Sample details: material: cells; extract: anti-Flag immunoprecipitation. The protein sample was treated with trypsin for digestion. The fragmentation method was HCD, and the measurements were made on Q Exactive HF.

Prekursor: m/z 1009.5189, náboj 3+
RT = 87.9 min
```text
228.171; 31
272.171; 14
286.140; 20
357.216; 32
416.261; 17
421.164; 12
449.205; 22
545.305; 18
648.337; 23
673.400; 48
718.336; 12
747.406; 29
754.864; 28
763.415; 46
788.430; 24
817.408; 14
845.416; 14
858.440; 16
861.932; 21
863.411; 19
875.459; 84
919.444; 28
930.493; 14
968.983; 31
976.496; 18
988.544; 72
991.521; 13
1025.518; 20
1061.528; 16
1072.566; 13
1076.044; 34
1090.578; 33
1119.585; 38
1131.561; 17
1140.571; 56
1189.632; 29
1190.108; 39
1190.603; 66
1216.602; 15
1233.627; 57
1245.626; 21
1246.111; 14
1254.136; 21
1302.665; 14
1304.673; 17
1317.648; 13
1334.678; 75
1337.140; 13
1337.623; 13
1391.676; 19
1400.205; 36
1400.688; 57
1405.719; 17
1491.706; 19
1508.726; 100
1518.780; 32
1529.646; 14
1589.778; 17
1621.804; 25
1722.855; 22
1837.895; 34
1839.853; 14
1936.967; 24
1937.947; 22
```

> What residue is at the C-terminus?
Residue: arginine (R).

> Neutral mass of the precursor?
Neutral mass: 3025.535 Da; formula: (m/z − 1.00728) × 3.

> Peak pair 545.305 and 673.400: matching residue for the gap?
The distance between the peaks is 128.095, which fits the residue mass of lysine (K), 128.095.

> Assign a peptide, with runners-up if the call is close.
1) VKEYQVETIVDTLC[Propionamide]TNMLSDKEQLR [good, 90%]

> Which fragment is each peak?
228.171	b2
357.216	b3
416.261	y3
545.305	y4
648.337	b5
673.400	y5
747.406	b6
754.864	y12++
788.430	y6
858.440	b7-H2O
861.932	y14++
875.459	y7
919.444	y15++
968.983	y16++
976.496	y24+++
988.544	y8
1025.518	y17++
1072.566	b9-H2O
1076.044	y18++
1090.578	b9
1119.585	y9
1131.561	y19-H2O++
1140.571	y19++
1190.108	y20++
1190.603	y20++ isotope
1216.602	y10-NH3
1233.627	y10
1245.626	y21-NH3++
1254.136	y21++
1304.673	b11
1317.648	y11-NH3
1334.678	y11
1391.676	y23-NH3++
1405.719	b12
1491.706	y12-NH3
1508.726	y12
1621.804	y13
1722.855	y14
1837.895	y15
1936.967	y16